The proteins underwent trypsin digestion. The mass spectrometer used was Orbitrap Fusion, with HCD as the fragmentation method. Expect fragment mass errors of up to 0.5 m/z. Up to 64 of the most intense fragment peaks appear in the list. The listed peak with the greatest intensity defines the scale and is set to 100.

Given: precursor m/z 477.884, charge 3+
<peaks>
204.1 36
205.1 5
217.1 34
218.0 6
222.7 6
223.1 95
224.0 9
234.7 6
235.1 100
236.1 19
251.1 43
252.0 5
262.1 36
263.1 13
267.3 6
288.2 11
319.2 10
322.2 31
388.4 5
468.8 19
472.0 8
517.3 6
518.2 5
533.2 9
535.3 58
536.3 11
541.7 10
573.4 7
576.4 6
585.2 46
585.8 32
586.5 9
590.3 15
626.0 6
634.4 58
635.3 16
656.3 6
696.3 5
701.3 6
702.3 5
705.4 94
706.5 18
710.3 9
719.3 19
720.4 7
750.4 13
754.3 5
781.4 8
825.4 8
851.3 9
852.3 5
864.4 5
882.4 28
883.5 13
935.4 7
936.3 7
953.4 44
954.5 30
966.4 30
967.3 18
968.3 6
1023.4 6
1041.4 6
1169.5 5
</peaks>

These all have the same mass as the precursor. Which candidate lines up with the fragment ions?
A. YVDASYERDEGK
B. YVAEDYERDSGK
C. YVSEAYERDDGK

The answer is C.

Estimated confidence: confident, 99%
Annotation: [(204.1, "y2"), (235.1, "a2"), (319.2, "y3"), (322.2, "a3"), (541.7, "y9++"), (576.4, "y10-H2O++"), (585.2, "y10++"), (590.3, "y5"), (701.3, "y6-H2O"), (719.3, "y6"), (720.4, "y6 isotope"), (864.4, "y7-H2O"), (882.4, "y7"), (883.5, "y7 isotope"), (953.4, "y8"), (954.5, "y8 isotope"), (1169.5, "y10")]